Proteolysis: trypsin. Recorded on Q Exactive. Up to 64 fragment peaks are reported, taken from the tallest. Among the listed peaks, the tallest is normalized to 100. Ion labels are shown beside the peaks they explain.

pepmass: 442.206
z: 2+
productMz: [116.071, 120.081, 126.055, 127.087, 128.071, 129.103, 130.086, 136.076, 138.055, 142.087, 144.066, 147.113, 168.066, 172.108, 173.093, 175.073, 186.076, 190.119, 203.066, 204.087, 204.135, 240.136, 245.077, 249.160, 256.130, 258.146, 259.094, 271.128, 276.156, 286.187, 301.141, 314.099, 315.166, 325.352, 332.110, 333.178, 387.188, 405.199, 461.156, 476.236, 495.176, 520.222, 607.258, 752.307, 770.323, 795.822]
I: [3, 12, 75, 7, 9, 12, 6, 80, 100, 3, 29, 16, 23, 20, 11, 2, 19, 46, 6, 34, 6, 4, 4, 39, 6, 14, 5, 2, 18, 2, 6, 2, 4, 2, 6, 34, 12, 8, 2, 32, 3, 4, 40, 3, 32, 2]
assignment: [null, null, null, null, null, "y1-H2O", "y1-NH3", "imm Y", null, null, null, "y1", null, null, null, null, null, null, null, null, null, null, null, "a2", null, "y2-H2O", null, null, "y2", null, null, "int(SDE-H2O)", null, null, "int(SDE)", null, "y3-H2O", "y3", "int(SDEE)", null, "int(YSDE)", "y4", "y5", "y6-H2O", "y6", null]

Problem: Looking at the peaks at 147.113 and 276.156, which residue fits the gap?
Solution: The spacing comes out at 129.043. That corresponds to glutamate (E), residue mass 129.043.

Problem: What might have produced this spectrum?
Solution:
#1 IYSDEEK: confident, 99%

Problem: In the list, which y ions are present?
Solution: y1, y2, y3, y4, y5 and y6.

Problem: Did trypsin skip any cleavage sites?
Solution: Missed sites: 0.

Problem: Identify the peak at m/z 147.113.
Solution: The peak at m/z 147.113 is the ion y1, which here means the last residue (K), charge 1+.